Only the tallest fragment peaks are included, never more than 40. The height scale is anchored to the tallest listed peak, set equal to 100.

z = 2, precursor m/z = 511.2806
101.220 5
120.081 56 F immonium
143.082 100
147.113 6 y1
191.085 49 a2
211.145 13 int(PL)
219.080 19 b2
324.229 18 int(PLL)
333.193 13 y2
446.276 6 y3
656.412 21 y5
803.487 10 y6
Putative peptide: SMFPLLWK (0.99)
Modifications: none
Mass error: -0.0 ppm
Backbone bonds with an ion: 5 of 7
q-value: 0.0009
Measured neutral mass: 1020.547 Da
Peptide ends: one end was not made by the enzyme

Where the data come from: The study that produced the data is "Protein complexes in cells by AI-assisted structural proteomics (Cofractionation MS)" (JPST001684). Species: Bacillus subtilis subsp. subtilis str. 168. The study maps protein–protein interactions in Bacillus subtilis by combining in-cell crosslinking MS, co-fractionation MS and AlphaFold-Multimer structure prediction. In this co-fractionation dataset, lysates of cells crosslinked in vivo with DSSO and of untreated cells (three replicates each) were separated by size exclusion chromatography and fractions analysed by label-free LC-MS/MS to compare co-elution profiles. The sample: strain: 168. For digestion, trypsin was used. Analysis was carried out on Q Exactive.